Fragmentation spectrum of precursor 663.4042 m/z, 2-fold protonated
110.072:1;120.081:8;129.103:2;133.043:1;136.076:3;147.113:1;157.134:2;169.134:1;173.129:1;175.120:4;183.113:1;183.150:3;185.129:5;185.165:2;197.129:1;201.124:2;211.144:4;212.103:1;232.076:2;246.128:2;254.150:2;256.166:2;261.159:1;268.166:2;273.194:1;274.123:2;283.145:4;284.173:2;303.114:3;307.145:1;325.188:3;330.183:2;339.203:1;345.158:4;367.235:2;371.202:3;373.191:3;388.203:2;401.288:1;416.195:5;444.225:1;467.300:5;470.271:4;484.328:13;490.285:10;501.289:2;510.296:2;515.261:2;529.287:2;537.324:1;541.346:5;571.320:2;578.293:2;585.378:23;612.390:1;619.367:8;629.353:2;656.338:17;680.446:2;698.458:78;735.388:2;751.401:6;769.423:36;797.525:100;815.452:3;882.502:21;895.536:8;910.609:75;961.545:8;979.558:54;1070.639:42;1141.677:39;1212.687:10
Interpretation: LAAC(+57.02)LVLTPVLR (0.99)
Modified residues: carbamidomethylation on C4
Formula: C60H108N16O15S
Monoisotopic mass: 1324.7901 Da
Mass error: +2.8 ppm
Backbone bonds with an ion: 8 of 11
Protein: Putative GCN1 (BN1205_024090, A0A0F7UX84)
Organism: Toxoplasma gondii
Observed mass: 1324.794 Da
Residues the ladder does not order: L1-A2, P9-L11
Fragment ions:
immonium C(cam): 133.043
a2: 157.134
internal-PV-CO: 169.134
y1: 175.120
b2: 185.129
internal-PV: 197.129
internal-AC(+57.02): 232.076
internal-C(+57.02)L-CO: 246.128
b3: 256.166
internal-C(+57.02)L: 274.123
internal-AAC(+57.02): 303.114
internal-AC(+57.02)L: 345.158
internal-C(+57.02)LV: 373.191
a4: 388.203
b4: 416.195
internal-AC(+57.02)LV: 444.225
y4-NH3: 467.300
y4: 484.328
y5: 585.378
y6-H2O: 680.446
y6: 698.458
y7: 797.525
y8: 910.609
y9: 1070.639
y10: 1141.677
Likely interfering peptide: ISFPLLADVSHK, 2+, precursor 663.88. Ions: y1 147.113, b2 201.124, y2 284.173, y3 371.202, y4 470.271, y6 656.338, y7 769.423, y8 882.502, y9 979.558

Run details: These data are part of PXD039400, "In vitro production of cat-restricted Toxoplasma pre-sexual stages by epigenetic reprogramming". Species listed for the study: Homo sapiens and Toxoplasma gondii RH. The sample: strain: RH AP2XII-1 mAID / AP2XI-2 mAID; material: infected human foreskin fibroblast cells; genotype: AP2XII-1 and AP2XI-2 conditional double knockdown (auxin-inducible degron); treatment: indole-3-acetic acid (AP2 depletion); time: 48 h; medium: DMEM with 10% fetal bovine serum. Protease for the digest: trypsin. MS instrument: Q Exactive HF.